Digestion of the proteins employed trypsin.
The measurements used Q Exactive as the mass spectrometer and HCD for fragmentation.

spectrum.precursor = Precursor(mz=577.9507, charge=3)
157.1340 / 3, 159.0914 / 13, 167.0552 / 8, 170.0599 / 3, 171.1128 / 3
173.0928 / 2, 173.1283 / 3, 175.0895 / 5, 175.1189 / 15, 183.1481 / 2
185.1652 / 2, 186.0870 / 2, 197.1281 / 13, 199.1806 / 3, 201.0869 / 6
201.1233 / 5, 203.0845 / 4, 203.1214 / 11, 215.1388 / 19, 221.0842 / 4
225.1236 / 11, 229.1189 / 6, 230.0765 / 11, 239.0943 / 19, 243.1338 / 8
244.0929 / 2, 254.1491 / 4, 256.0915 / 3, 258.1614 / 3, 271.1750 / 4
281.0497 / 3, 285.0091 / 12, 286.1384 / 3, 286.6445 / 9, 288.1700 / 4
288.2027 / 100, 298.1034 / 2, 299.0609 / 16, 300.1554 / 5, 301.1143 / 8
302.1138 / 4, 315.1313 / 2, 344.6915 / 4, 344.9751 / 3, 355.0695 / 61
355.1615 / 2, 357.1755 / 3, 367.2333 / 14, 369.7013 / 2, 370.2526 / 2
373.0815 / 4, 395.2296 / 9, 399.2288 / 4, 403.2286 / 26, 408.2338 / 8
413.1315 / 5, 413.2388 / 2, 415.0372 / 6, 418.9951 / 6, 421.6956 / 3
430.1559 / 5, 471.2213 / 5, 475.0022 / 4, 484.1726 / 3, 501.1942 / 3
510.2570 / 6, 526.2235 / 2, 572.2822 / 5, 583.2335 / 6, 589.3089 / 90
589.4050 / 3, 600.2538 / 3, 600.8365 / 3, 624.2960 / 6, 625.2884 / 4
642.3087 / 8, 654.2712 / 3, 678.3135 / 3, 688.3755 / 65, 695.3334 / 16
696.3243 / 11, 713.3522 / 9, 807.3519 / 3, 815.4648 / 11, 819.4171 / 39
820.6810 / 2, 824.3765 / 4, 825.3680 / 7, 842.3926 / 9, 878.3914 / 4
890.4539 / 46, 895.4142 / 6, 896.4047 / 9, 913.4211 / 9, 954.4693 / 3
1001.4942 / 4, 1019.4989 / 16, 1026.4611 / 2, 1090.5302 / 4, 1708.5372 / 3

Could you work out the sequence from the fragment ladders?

The precursor m/z of 577.9507 at charge 3+ translates to a neutral mass of 1730.830 Da.

y-ion ladder, read starting at the C-terminus, from H2O plus a proton (19.018):
y1 175.1189: +156.1011 = R
y2 288.2027: +113.0838 = L/I
y3 403.2286: +115.0259 = D
y4 589.3089: +186.0803 = W
y5 688.3755: +99.0666 = V
y6 819.4171: +131.0416 = M
y7 890.4539: +71.0368 = A
y8 1019.4989: +129.0450 = E
y9 1090.5302: +71.0313 = A
From the last y ion to the intact peptide (MH+): 641.31 = an open gap

The b series goes from the N-terminus, and its starting value is a proton (1.007):
b2 243.1338: +242.1265 = tentatively E + L/I, or K + N, order unknown
b3 300.1554: +57.0216 = G
b4 413.2388: +113.0834 = L/I
b6 642.3087: +229.0699 = tentatively D + N, order unknown
b7 713.3522: +71.0435 = A
b8 842.3926: +129.0404 = E
b9 913.4211: +71.0285 = A

Partial sequence: <gap 242.1265>GL<gap 229.0699>AEAMVWDLR. L stands for leucine or isoleucine, which have the same mass.

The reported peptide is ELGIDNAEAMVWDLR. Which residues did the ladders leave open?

EL accounts for the 242.1265 gap (calc. 242.127).
DN accounts for the 229.0699 gap (calc. 229.070).
Its calculated mass is 1730.830 Da, and the precursor gives 1730.830.

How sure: 0.99
Identified fragments:
175.1189,y1
288.2027,y2
403.2286,y3
589.3089,y4
688.3755,y5
344.6915,y5^2+
819.4171,y6
890.4539,y7
1019.4989,y8
510.2570,y8^2+
1090.5302,y9
243.1338,b2
300.1554,b3
413.2388,b4
642.3087,b6
713.3522,b7
842.3926,b8
913.4211,b9
271.1750,y2-NH3
286.6445,y4-NH3^2+
1001.4942,y8-H2O
225.1236,b2-H2O
395.2296,b4-H2O
624.2960,b6-H2O
625.2884,b6-NH3
695.3334,b7-H2O
696.3243,b7-NH3
824.3765,b8-H2O
825.3680,b8-NH3
895.4142,b9-H2O
896.4047,b9-NH3
1026.4611,b10-H2O
215.1388,a2
171.1128,internal LG
173.0928,internal AE-CO
175.0895,internal AM-CO
186.0870,internal NA
201.0869,internal AE
201.1233,internal ID-CO
203.0845,internal AM
229.1189,internal ID
230.0765,internal DN
286.1384,internal GID
301.1143,internal DNA
302.1138,internal WD
315.1313,internal NAE
430.1559,internal DNAE
159.0914,immonium W